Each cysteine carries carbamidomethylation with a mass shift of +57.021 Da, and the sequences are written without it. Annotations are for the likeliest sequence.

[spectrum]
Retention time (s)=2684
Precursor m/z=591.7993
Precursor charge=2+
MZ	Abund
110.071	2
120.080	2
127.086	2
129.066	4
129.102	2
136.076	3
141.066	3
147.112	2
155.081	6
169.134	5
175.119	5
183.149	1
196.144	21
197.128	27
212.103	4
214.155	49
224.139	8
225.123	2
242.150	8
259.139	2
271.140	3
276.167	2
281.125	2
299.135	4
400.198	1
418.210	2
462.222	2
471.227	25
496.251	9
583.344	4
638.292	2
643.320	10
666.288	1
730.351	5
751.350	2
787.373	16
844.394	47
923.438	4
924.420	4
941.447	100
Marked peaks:
mz,ion
175.12,y1 +R
276.17,y2 +T
496.25,y4 +GY
643.32,y5 +F
730.35,y6 +S
787.37,y7 +G
844.39,y8 +G
941.45,y9 +P
471.23,y9++
242.15,b2 +QL
259.14,y2-NH3
923.44,y9-H2O
924.42,y9-NH3
462.22,y9-H2O++
224.14,b2-H2O
225.12,b2-NH3
214.16,a2
127.09,int(PG-CO)
155.08,int(PG)
212.10,int(PGG)
299.14,int(PGGS)
120.08,imm F
136.08,imm Y
Call: QLPGGSFGYTR
Confidence: 0.99
Also possible: nothing close
PTMs: none | Matched intensity: 79% | Cleavages seen: 8 of 10 | Source protein: 4-trimethylaminobutyraldehyde dehydrogenase (ALDH9A1, P49189) | Position in protein: 133-143 | Taxon: Homo sapiens | Precursor neutral mass: 1181.584 Da

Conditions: The sample comes from Homo sapiens. Recorded for this sample: clinical group: histologically normal; time: adult; material: B cells; extract: basic reversed-phase peptide fractionation; method: basic reversed-phase fractionation, LTQ Orbitrap Elite; fraction: 10. Fragmentation used: HCD.